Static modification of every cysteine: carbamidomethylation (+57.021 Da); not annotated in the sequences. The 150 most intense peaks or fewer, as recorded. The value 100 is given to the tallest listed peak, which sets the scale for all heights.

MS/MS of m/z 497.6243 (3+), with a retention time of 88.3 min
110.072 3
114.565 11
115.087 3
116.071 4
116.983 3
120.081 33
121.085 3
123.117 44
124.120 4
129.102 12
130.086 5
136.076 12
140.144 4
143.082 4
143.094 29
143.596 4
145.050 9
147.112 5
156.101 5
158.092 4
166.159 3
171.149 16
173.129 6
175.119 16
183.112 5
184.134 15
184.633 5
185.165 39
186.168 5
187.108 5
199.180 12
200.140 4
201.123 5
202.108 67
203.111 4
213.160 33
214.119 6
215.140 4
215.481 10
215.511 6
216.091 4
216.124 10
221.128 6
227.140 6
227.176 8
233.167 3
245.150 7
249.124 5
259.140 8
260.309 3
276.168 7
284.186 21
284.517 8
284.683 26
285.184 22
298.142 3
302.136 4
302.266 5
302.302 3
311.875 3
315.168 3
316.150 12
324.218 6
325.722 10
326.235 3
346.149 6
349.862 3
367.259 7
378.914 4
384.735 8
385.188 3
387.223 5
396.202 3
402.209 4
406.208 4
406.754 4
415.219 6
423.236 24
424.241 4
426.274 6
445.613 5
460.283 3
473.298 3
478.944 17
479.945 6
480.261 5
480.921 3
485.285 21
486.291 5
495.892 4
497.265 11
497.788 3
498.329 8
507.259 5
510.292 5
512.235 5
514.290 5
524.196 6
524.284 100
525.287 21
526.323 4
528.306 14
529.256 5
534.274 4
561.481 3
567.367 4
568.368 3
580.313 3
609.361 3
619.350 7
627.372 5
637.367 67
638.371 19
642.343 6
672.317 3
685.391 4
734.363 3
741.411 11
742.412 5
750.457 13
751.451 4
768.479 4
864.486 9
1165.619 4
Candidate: VLLSDVNILTFTR (99%)
Modified residues: none; Calculated monoisotopic mass: 1489.8504 Da; Share of listed intensity explained: 41%; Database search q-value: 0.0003; Source protein: Store-operated calcium entry-associated regulatory factor (Esi_0025_0068, D7FTF2); Position in protein: 5-17; Order taken from the database: V1-L2, S4-D5
Assigned peaks: y1 = 175.119 | y2 = 276.168 | y3 = 423.236 | y4 = 524.284 | y5 = 637.367 | y6 = 750.457 | y7 = 864.486 | y10 = 1165.619 | b2 = 213.160 | b5 = 528.306 | b6 = 627.372 | b7 = 741.411 | y1-NH3 = 158.092 | y2-NH3 = 259.140 | y3-NH3 = 406.208 | y4-NH3 = 507.259 | y5-H2O = 619.350 | b5-H2O = 510.292 | b6-H2O = 609.361 | a2 = 185.165 | internal-LSD-H2O = 298.142 | internal-SDV = 302.136 | internal-LSD = 316.150 | internal-LSDV = 415.219 | F immonium = 120.081 | F immonium isotope = 121.085 | a2 isotope = 186.168 | y3 isotope = 424.241 | y4 isotope = 525.287 | y5 isotope = 638.371 | b7 isotope = 742.412

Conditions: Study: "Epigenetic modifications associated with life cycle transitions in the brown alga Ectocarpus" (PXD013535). organism=Ectocarpus siliculosus. Protease: trypsin. Acquisition details: instrument Q Exactive HF-X, fragmentation HCD.